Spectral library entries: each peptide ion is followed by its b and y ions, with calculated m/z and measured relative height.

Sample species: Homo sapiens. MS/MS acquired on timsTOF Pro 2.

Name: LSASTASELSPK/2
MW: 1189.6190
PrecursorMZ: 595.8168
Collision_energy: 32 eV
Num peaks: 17
244.166 17 y2
272.160 23 b3
331.198 21 y3
359.193 17 b4
444.282 20 y4
531.277 10 b6
573.324 19 y5
618.309 9 b7
660.356 30 y6
731.393 31 y7
747.352 12 b8
832.441 26 y8
860.436 9 b9
919.473 100 y9
947.468 7 b10
990.510 51 y10
1077.542 24 y11

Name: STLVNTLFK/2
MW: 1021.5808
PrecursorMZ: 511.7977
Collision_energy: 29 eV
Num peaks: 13
294.181 6 y2
302.171 5 b3
401.239 8 b4
407.265 5 y3
508.313 8 y4
515.282 4 b5
616.330 3 b6
622.356 56 y5
721.424 100 y6
729.414 2 b7
834.508 80 y7
876.483 1 b8
935.556 4 y8

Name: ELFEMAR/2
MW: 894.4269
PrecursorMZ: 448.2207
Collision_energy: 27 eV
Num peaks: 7
243.134 15 b2
246.156 18 y2
377.197 26 y3
390.202 4 b3
506.239 88 y4
653.308 100 y5
766.392 30 y6

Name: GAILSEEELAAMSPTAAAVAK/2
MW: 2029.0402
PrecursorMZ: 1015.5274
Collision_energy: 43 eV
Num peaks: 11
317.218 82 y3
700.351 49 b7
728.430 77 y8
815.462 74 y9
829.394 100 b8
942.478 23 b9
946.503 87 y10
1013.515 59 b10
1017.540 87 y11
1084.552 64 b11
1088.577 34 y12

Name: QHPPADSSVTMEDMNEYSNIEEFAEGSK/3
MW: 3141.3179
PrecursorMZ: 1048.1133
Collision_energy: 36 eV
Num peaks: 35
291.166 65 y3
420.209 11 y4
491.246 74 y5
638.314 100 y6
640.782 51 b12^2
646.294 49 b6
698.296 58 b13^2
763.816 49 b14^2
767.357 63 y7
808.857 30 y14^2
820.358 24 b8
820.838 57 b15^2
874.378 74 y15^2
885.359 47 b16^2
896.400 25 y8
919.427 63 b9
931.891 32 y16^2
966.891 22 b17^2
996.412 52 y17^2
1009.484 39 y9
1010.407 38 b18^2
1020.474 26 b10
1067.428 56 b19^2
1112.456 65 y19^2
1123.527 21 y10
1123.970 50 b20^2
1151.515 38 b11
1188.491 35 b21^2
1210.559 37 y11
1253.013 32 b22^2
1280.558 53 b12
1362.065 11 b24^2
1373.622 32 y12
1395.584 22 b13
1498.614 50 b27^2

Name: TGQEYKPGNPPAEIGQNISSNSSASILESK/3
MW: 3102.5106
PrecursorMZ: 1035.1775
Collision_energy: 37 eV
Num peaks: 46
234.145 51 y2
363.187 41 y3
416.178 28 b4
476.271 49 y4
579.241 50 b5
585.283 100 b11^2
661.844 72 y13^2
676.388 39 y6
685.323 69 b13^2
707.336 48 b6
718.865 58 y14^2
741.865 57 b14^2
747.425 84 y7
770.376 50 b15^2
782.894 21 y15^2
804.389 76 b7
811.405 39 y16^2
834.405 61 b16^2
834.457 50 y8
861.410 36 b8
867.947 40 y17^2
891.426 73 b17^2
921.489 12 y9
932.468 63 y18^2
947.968 36 b18^2
975.453 31 b9
991.484 77 b19^2
1035.000 11 b20^2
1035.532 49 y10
1065.040 47 y21^2
1092.022 55 b21^2
1122.564 50 y11
1135.538 22 b22^2
1199.098 73 y24^2
1209.596 58 y12
1214.572 50 b24^2
1258.088 53 b25^2
1263.146 50 y25^2
1314.630 43 b26^2
1322.680 49 y13
1369.638 13 b13
1371.172 48 b27^2
1435.694 59 b28^2
1436.723 36 y14
1482.722 20 b14
1621.803 51 y16

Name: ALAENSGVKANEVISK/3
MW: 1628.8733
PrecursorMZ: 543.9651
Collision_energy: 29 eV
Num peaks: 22
347.229 10 y3
444.761 8 y8^2
446.297 8 y4
494.295 8 y9^2
499.251 7 b5
522.806 9 y10^2
566.322 10 y11^2
592.799 8 b12^2
623.344 42 y12^2
687.865 22 y13^2
689.383 5 y6
723.383 100 y14^2
742.373 7 b8
760.420 8 y7
779.925 14 y15^2
888.515 10 y8
987.583 7 y9
1044.605 10 y10
1055.548 5 b11
1131.637 5 y11
1184.591 4 b12
1374.722 7 y13

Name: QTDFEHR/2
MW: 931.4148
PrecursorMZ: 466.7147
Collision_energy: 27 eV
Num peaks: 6
230.114 19 b2
312.178 74 y2
441.220 66 y3
588.289 35 y4
703.316 100 y5
804.363 53 y6

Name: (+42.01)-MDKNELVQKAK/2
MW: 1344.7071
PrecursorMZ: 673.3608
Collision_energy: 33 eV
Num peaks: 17
289.085 28 b2
346.245 100 y3
417.180 18 b3
474.303 53 y4
531.223 33 b4
573.372 23 y5
660.266 13 b5
686.456 46 y6
773.350 44 b6
815.499 43 y7
872.418 48 b7
929.541 70 y8
1000.477 18 b8
1057.636 4 y9
1128.572 6 b9
1172.663 10 y10
1199.609 41 b10

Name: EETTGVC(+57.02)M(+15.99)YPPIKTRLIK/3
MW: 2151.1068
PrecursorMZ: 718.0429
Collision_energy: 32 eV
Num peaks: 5
259.092 67 b2
360.140 100 b3
896.994 50 y15^2
947.518 79 y16^2
1012.039 79 y17^2

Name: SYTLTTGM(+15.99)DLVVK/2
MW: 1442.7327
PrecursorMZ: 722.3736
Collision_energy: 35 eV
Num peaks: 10
251.103 100 b2
352.150 100 b3
465.234 32 b4
566.282 45 b5
724.351 74 b7
777.417 59 y7
878.465 99 y8
979.513 75 y9
1092.597 74 y10
1193.645 39 y11

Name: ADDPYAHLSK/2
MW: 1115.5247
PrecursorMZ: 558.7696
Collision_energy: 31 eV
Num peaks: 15
234.145 54 y2
302.098 78 b3
347.229 35 y3
399.151 37 b4
484.288 40 y4
555.325 100 y5
562.214 17 b5
633.251 41 b6
718.388 86 y6
770.310 53 b7
815.441 87 y7
883.394 23 b8
930.468 54 y8
970.427 15 b9
1045.495 5 y9

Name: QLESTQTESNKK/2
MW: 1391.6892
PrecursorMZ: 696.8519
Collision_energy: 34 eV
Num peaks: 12
275.208 100 y2
458.225 50 b4
476.283 32 y4
559.272 22 b5
605.325 53 y5
687.331 38 b6
706.373 12 y6
834.432 48 y7
917.421 23 b8
935.479 23 y8
1022.511 52 y9
1151.554 53 y10